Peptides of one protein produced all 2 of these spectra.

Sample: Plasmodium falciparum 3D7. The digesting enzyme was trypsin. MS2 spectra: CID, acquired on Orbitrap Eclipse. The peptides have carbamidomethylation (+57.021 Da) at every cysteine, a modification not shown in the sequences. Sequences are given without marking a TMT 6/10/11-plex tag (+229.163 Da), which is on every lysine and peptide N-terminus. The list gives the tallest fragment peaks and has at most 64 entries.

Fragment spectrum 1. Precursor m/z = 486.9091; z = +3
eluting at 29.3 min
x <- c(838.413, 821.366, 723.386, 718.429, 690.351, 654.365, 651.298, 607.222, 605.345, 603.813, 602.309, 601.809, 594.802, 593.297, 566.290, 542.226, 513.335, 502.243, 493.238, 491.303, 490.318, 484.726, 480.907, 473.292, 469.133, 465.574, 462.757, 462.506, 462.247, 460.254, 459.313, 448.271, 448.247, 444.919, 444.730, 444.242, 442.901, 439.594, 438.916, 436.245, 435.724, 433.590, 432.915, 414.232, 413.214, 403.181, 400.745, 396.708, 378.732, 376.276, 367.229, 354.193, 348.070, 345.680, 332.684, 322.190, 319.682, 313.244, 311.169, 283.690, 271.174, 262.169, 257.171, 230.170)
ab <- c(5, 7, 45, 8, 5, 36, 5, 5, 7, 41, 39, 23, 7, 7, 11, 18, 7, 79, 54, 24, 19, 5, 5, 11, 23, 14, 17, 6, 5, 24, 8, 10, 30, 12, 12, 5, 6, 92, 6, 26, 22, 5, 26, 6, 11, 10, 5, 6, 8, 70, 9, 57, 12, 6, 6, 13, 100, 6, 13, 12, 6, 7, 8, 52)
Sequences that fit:
  HRDS[Phospho]YDK, confident
What each peak is:
376.276,y1
491.303,y2
654.365,y3
821.366,y4
367.229,b1
262.169,b2(2+)
319.682,b3(2+)
403.181,b4(2+)
542.226,b6(2+)
473.292,y2-H2O
723.386,y4-H3PO4
838.413,y5-H3PO4
311.169,b3-NH3(2+)
354.193,b4-H3PO4(2+)
435.724,b5-H3PO4(2+)
493.238,b6-H3PO4(2+)
480.907,precursor-H2O(3+)
230.170,tag ion

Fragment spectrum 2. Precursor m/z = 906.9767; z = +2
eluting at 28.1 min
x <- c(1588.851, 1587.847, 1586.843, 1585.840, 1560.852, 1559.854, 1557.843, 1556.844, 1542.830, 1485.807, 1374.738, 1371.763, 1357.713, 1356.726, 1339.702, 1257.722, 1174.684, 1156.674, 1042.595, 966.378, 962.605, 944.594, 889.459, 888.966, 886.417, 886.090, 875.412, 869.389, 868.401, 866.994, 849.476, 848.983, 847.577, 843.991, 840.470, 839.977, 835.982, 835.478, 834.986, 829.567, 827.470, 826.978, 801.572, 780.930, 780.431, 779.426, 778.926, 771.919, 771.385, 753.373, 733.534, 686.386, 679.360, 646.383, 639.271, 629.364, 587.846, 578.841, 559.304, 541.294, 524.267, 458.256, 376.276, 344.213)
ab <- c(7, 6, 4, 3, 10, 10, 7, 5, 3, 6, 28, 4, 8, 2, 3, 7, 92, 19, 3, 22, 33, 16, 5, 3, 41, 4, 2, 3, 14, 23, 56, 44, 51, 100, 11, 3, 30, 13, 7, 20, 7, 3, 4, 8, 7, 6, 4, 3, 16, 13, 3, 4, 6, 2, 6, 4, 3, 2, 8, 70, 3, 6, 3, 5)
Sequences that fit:
  NNT[Phospho]PDDNKK, confident
What each peak is:
376.276,y1
733.534,y2
847.577,y3
962.605,y4
1174.684,y6
587.846,y6(2+)
344.213,b1
458.256,b2
639.271,b3
966.378,b6
829.567,y3-H2O
944.594,y4-H2O
1156.674,y6-H2O
578.841,y6-H2O(2+)
1257.722,y7-H3PO4
629.364,y7-H3PO4(2+)
1371.763,y8-H3PO4
686.386,y8-H3PO4(2+)
541.294,b3-H3PO4
753.373,b5-H3PO4
868.401,b6-H3PO4
1339.702,b8-H3PO4

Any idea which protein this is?
RNA-binding protein, putative (PF3D7_1110400, Q8IIQ7).

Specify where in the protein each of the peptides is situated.
NNTPDDNKK (678-686), HRDSYDK (1334-1340).

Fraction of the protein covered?
In residues: 16 of 1483, or 1%.